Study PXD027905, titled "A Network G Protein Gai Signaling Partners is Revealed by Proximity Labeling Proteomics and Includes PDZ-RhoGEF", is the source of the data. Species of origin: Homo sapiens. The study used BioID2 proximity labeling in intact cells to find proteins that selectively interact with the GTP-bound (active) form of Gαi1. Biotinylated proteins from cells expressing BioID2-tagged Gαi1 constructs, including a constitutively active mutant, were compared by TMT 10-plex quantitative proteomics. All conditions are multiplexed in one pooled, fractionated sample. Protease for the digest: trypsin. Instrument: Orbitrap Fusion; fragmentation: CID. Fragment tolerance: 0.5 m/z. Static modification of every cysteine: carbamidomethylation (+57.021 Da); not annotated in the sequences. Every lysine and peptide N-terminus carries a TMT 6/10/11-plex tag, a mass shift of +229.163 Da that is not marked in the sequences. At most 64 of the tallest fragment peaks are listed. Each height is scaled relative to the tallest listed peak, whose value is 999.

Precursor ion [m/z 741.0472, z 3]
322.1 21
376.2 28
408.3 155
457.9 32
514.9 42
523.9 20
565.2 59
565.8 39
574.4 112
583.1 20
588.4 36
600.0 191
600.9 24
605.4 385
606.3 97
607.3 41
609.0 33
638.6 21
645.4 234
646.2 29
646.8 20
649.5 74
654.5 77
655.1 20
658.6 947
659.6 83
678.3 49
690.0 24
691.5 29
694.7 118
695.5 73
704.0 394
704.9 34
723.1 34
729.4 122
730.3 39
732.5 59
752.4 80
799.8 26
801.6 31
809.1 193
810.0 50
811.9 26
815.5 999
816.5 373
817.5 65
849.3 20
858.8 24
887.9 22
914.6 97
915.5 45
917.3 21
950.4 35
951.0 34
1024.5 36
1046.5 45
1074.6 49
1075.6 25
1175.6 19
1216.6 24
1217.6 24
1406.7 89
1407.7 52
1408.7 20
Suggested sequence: VWDVSTETCVPLPWFR
Conf.: very high, 99%
Alternative assignments: nothing close
Mods: only the fixed ones
Calculated mass: 2220.1241 Da
Mass error: -1.9 ppm
Matched intensity: 53%
Protein: Aladin (AAAS, Q9NRG9)
Peak identities:
y4: 605.4
y6 +PL: 815.5
y6 2+: 408.3
y7 +V: 914.6
y7 2+: 457.9
y8 +C: 1074.6
y9 +T: 1175.6
b4: 729.4
b7 +STE: 1046.5
b8 2+ +T: 574.4
b9 2+ +C: 654.5
b10 +V: 1406.7
b10 2+: 704.0
b11 2+ +P: 752.4
b12 2+ +L: 809.1
b9-H2O 2+: 645.4
y4 isotope: 606.3
b4 isotope: 730.3
y7 isotope: 915.5
y8 isotope: 1075.6
b10 isotope: 1407.7